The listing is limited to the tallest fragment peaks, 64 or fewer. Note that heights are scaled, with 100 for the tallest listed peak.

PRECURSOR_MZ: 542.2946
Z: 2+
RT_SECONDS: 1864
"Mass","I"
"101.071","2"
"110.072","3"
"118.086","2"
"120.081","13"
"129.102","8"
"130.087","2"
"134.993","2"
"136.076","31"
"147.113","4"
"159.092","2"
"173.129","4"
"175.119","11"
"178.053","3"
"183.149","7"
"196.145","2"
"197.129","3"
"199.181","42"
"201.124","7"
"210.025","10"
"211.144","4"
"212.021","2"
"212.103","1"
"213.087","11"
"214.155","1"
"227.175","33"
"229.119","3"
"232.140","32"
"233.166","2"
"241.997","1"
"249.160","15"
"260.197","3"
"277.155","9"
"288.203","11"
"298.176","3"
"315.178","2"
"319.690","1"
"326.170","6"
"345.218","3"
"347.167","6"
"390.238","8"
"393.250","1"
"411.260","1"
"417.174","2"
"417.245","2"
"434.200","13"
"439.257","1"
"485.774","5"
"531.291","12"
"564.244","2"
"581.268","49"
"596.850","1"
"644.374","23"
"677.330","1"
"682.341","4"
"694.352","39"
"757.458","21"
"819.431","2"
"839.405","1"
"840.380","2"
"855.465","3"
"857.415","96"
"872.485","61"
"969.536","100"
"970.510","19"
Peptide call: ILYLFSN(+0.98)GR
Confidence: 0.99
PTMs: deamidation on N7
Precursor mass error: -1.3 ppm
Intensity explained: 52%
From protein: ethanolamine-phosphate cytidylyltransferase (ACA1_295260, L8HM00)
Protein's organism: Acanthamoeba castellanii
Measured neutral mass: 1082.575 Da
Residues the ladder does not order: none
Interpreted peaks: 857.415 (y7); 581.268 (y5); 199.181 (a2); 694.352 (y6); 227.175 (b2); 232.140 (y2); 136.076 (Imm-Y); 249.160 (internal-LY-CO); 434.200 (y4); 120.081 (Imm-F); 175.119 (y1); 277.155 (internal-LY); 390.238 (b3); 347.167 (y3); 417.174 (y4-NH3); 564.244 (y5-NH3); 839.405 (y7-H2O); 677.330 (y6-NH3)

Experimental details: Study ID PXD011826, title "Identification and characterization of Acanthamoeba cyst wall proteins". Sample organism: Acanthamoeba castellanii str. Neff. Recorded for this sample: strain: Neff; material: purified mature cyst walls. Cleaved with trypsin.